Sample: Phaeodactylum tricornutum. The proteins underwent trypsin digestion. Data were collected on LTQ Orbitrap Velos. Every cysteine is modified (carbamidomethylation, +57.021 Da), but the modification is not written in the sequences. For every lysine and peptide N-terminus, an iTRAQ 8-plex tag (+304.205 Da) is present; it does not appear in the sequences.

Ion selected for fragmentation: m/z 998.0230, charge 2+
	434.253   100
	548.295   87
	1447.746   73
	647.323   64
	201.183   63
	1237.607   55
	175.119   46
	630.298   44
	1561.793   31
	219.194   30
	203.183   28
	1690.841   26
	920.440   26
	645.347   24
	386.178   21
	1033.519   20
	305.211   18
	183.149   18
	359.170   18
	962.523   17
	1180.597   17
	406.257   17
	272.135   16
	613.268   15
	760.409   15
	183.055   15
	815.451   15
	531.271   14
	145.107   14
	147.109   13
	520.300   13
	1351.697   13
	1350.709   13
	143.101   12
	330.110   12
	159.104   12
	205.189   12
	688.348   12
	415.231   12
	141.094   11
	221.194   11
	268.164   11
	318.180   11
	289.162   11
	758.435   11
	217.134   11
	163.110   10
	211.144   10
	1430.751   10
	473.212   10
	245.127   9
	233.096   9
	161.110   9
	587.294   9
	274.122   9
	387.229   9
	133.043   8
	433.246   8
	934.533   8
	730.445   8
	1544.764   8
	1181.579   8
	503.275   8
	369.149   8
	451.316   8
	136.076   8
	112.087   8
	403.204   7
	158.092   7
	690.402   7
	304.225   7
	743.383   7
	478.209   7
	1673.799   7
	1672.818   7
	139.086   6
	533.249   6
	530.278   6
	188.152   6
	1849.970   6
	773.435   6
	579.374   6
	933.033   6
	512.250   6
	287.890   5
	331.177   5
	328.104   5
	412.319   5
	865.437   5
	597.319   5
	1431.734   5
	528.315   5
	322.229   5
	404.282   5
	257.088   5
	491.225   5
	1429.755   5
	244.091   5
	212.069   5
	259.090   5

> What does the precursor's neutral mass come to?
1994.031 Da; that is (m/z − 1.00728) times 2.

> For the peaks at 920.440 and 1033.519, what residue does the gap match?
Peak-to-peak difference 113.079; matches leucine or isoleucine (L/I), residue mass 113.084.

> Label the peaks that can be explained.
175.12 -> y1+ +R, 289.16 -> y2+ +N, 403.20 -> y3+ +N, 647.32 -> y5+ +PF, 760.41 -> y6+ +L, 920.44 -> y7+ +C, 1033.52 -> y8+ +L, 1180.60 -> y9+ +F, 1237.61 -> y10+ +G, 1350.71 -> y11+ +I, 1447.75 -> y12+ +P, 1561.79 -> y13+ +N, 434.25 -> b1+ +E, 548.30 -> b2+ +N, 645.35 -> b3+ +P, 758.44 -> b4+ +I, 815.45 -> b5+ +G, 962.52 -> b6+ +F, 158.09 -> y1-NH3+, 272.14 -> y2-NH3+, 386.18 -> y3-NH3+, 533.25 -> y4-NH3+, 630.30 -> y5-NH3+, 743.38 -> y6-NH3+, 1544.76 -> y13-NH3+, 530.28 -> b2-H2O+, 531.27 -> b2-NH3+, 406.26 -> a1+, 520.30 -> a2+, 934.53 -> a6+, 183.15 -> internal PI-CO, 211.14 -> internal PI, 217.13 -> internal PF-CO, 245.13 -> internal PF, 268.16 -> internal PIG, 274.12 -> internal LC, 318.18 -> internal IGF, 359.17 -> internal PFN, 415.23 -> internal PIGF, 473.21 -> internal PFNN, 478.21 -> internal GFLC, 528.32 -> internal PIGFL, 688.35 -> internal PIGFLC, 112.09 -> imm. R-NH3, 133.04 -> imm. C(cam), 305.21 -> cleaved tag

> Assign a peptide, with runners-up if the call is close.
ENPIGFLCLPFNNR
Reliability: 0.99